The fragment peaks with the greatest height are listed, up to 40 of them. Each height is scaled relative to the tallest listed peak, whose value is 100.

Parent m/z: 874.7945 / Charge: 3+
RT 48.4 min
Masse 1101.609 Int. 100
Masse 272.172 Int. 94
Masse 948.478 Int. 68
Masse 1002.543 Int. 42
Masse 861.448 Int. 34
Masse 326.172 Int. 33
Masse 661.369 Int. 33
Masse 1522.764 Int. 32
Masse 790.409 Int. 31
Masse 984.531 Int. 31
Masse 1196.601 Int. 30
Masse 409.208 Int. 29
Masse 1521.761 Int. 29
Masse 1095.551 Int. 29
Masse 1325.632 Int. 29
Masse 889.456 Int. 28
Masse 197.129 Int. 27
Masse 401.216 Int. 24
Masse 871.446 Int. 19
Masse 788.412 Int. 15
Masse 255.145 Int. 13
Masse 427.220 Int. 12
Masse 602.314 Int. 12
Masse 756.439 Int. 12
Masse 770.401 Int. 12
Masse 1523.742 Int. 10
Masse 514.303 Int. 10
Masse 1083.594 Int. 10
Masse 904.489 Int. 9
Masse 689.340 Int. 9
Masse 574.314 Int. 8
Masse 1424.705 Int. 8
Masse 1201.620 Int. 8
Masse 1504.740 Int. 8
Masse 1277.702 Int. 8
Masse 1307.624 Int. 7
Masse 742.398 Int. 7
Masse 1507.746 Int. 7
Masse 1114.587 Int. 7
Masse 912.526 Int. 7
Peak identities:
mz,ion
197.129,VP internal
255.145,y2-NH3
272.172,y2
326.172,PVE internal
401.216,y3
427.220,PVET internal
514.303,y4
574.314,a4
602.314,b4
661.369,y5
689.340,b5
770.401,b6-H2O
788.412,b6
790.409,y6
861.448,y7
871.446,b7-H2O
889.456,b7
948.478,y8
984.531,b8-H2O
1002.543,b8
1083.594,b9-H2O
1095.551,y9
1101.609,b9
1196.601,y10
1307.624,y11-H2O
1325.632,y11
1424.705,y12
1504.740,y13-NH3
1521.761,y13
1522.764,y13 isotope
What it could be:
- [+57.0215]-FFLHSVTLVPVETFSAEFLEPR [65%]
- FFLH[+57.0215]SVTLVPVETFSAEFLEPR [10%]
Same sequence; the site is what is uncertain.
Measured neutral mass: 2621.362 Da

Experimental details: Species of origin: Sus scrofa domesticus. Recorded for this sample: material: decellularized heart extracellular matrix hydrogel. Protease: trypsin. MS instrument: Q Exactive HF | fragmentation: HCD.